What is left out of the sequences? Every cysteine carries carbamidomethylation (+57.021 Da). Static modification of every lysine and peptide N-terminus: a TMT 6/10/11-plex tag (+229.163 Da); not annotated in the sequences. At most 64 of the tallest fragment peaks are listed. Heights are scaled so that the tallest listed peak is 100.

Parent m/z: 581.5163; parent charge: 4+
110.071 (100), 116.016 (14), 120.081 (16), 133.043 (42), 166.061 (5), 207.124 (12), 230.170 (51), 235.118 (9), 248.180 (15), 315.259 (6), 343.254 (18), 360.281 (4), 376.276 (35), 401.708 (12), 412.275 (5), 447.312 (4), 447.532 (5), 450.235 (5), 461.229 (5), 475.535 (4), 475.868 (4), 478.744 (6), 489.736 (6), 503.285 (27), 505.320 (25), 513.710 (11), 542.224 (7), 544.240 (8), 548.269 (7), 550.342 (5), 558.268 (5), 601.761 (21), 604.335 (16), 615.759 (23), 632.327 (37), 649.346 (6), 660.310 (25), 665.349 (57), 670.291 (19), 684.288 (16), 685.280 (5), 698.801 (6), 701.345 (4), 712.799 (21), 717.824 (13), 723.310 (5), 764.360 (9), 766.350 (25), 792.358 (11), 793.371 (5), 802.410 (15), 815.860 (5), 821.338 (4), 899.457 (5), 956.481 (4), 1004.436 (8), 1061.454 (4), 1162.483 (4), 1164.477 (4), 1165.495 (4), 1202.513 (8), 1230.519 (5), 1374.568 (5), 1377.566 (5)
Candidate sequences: no reliable match
Neutral mass: 2322.036 Da

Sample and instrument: Sample source (organism): Homo sapiens. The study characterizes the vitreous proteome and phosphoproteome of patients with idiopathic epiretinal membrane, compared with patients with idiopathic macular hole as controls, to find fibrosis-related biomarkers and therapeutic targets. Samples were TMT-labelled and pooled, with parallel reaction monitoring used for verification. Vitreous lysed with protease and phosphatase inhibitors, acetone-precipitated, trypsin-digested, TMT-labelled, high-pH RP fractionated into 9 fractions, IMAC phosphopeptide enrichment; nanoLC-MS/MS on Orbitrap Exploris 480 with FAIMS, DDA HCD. Proteins were subjected to digestion with trypsin. Spectra were acquired by HCD fragmentation; the instrument was Orbitrap Exploris 480.